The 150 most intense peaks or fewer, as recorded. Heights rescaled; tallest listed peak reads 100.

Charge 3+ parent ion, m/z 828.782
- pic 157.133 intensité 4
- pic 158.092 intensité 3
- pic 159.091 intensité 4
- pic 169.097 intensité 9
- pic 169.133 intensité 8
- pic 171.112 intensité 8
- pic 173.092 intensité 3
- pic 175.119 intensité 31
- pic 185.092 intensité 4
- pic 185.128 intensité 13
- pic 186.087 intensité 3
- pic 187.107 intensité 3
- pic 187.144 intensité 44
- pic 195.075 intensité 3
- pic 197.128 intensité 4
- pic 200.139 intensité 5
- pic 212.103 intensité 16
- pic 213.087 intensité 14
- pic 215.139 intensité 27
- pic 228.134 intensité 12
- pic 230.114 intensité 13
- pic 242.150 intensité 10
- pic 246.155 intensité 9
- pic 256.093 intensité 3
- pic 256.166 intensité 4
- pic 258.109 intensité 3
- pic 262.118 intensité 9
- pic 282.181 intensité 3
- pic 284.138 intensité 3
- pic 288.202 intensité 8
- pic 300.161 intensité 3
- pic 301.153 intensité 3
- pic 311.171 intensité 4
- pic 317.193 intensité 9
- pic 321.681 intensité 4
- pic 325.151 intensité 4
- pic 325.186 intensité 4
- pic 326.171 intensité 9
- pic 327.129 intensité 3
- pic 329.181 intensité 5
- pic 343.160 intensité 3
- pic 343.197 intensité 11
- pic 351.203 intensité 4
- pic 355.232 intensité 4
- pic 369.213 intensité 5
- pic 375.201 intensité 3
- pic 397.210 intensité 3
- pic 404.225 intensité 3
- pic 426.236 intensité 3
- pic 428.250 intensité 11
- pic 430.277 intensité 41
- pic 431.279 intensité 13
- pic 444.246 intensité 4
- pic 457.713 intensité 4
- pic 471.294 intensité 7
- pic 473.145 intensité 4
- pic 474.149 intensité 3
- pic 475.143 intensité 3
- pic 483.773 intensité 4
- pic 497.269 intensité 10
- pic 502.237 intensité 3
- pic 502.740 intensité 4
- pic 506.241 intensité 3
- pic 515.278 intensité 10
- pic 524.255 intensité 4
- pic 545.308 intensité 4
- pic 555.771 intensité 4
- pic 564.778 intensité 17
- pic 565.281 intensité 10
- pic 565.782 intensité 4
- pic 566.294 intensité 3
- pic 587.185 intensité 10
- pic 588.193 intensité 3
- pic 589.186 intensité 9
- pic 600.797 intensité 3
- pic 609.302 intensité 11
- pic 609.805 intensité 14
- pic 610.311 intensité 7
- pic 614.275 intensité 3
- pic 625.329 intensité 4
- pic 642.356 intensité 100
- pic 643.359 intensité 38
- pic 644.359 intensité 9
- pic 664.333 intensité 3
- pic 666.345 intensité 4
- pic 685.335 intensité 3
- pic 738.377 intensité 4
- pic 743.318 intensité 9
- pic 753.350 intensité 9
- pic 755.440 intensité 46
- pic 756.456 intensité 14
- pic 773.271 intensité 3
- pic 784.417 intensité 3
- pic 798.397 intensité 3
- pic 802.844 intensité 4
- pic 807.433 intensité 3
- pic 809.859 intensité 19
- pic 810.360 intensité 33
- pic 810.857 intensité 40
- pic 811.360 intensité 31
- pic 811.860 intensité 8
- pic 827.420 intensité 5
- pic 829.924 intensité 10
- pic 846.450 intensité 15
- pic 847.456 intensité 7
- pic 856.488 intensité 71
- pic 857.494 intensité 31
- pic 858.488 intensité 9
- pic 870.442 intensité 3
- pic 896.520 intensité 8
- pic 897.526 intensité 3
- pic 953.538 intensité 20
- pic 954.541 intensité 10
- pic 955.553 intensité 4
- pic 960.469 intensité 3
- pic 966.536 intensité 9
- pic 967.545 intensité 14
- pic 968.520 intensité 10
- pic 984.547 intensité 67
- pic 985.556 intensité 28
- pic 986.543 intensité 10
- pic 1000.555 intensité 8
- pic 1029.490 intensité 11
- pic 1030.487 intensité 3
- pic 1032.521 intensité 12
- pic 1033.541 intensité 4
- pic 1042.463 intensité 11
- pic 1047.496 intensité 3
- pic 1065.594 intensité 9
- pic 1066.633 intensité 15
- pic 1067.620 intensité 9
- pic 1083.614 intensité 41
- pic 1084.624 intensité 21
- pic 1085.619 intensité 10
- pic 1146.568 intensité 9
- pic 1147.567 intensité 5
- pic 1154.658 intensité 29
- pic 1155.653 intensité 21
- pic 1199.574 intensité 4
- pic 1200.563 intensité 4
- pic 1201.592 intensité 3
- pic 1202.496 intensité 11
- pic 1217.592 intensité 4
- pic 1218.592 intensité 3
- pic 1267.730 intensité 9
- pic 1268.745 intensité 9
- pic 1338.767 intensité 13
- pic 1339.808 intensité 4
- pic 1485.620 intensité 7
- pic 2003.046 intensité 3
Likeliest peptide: TLQTASTAADSVALAVQTLPDLAAR (confident, 99%)
Modified residues: none | Molecular formula: C106H182N30O38 | Calculated mass: 2483.3231 Da | Backbone bonds with an ion: 19 of 24 | Source protein: Paraquat-inducible protein, putative (SPO1249, Q5LU11) | Residues: 723-747 | Species: Ruegeria pomeroyi
Annotation: 157.133 = int(AL-CO); 158.092 = y1-NH3; 169.097 = int(SV-H2O); 171.112 = int(VA); 173.092 = int(TA); 175.119 = y1; 185.092 = int(PD-CO); 185.128 = int(AL); 187.107 = int(SV); 187.144 = a2; 197.128 = b2-H2O; 200.139 = int(VQ-CO); 212.103 = int(QT-H2O); 213.087 = int(PD); 215.139 = b2; 228.134 = int(VQ); 230.114 = int(QT); 242.150 = int(LQ); 246.155 = y2; 256.166 = int(ALA); 258.109 = int(AAD); 301.153 = int(QTA); 311.171 = int(VQT-H2O); 317.193 = y3; 321.681 = y6++; 325.186 = b3-H2O; 326.171 = b3-NH3; 329.181 = int(VQT); 343.197 = b3; 355.232 = int(VALA); 369.213 = y7-H2O++; 397.210 = int(PDLA); 426.236 = b4-H2O; 430.277 = y4; 431.279 = y4 M+1; 444.246 = b4; 483.773 = y9-H2O++; 497.269 = b5-H2O; 515.278 = b5; 545.308 = y5; 625.329 = y6-NH3; 642.356 = y6; 643.359 = y6 M+1; 644.359 = y6 M+2; 755.440 = y7; 856.488 = y8; 857.494 = y8 M+1; 960.469 = b10; 966.536 = y9-H2O; 984.547 = y9; 985.556 = y9 M+1; 1029.490 = b11-H2O; 1030.487 = b11-H2O M+1; 1047.496 = b11; 1065.594 = y10-H2O; 1083.614 = y10; 1084.624 = y10 M+1; 1085.619 = y10 M+2; 1146.568 = b12; 1147.567 = b12 M+1; 1154.658 = y11; 1155.653 = y11 M+1; 1199.574 = b13-H2O; 1200.563 = b13-NH3; 1217.592 = b13; 1218.592 = b13 M+1; 1267.730 = y12; 1268.745 = y12 M+1; 1338.767 = y13

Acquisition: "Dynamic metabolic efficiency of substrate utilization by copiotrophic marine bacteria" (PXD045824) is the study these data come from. The study's record names Alteromonas macleodii and Ruegeria pomeroyi DSS-3. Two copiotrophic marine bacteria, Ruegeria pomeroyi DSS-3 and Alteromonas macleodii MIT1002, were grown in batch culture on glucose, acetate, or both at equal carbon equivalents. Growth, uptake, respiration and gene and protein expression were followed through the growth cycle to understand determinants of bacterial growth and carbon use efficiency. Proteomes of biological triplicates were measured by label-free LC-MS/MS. Sample conditions: strain: DSS-3; material: cells; medium: acetate. Protease used: trypsin. Instrument: Orbitrap Fusion.